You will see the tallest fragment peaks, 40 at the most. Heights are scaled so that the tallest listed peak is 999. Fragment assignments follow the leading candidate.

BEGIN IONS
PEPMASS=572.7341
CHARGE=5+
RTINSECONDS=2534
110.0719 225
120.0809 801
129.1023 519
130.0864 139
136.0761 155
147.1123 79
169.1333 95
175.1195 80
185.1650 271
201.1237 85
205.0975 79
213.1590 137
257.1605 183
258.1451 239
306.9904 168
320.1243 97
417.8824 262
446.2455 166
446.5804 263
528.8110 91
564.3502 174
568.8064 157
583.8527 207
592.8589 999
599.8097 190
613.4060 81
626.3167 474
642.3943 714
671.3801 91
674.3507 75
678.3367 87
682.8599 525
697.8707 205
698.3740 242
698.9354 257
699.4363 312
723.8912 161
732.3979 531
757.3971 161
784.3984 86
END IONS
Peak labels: 147.11 [y1]; 613.41 [y5]; 564.35 [y10++]; 592.86 [y11++]; 642.39 [y12++]; 698.94 [y13++]; 671.38 [b6]; 568.81 [b10++]; 626.32 [b11++]; 417.88 [b11+++]; 682.86 [b12++]; 732.40 [b13++]; 129.10 [y1-H2O]; 130.09 [y1-NH3]; 257.16 [y2-H2O]; 258.15 [y2-NH3]; 583.85 [y11-H2O++]; 674.35 [b12-NH3++]; 723.89 [b13-NH3++]; 185.17 [int. IV-CO]; 213.16 [int. IV]; 110.07 [imm H]; 699.44 [y13++ M+1]
Proposed sequence: DAKLDKSQIHDIVLVGGSTRIPKIQK, good
Molecular formula: C126H219N37O38
Theoretical neutral mass: 2858.6342 Da
Precursor error: -0.0 ppm
Source protein: Heat shock cognate 71 kDa protein (HSPA8, P11142)
Observed mass: 2858.634 Da

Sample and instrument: Sample organism: Homo sapiens. Proteins were digested with trypsin. Fragmented using HCD.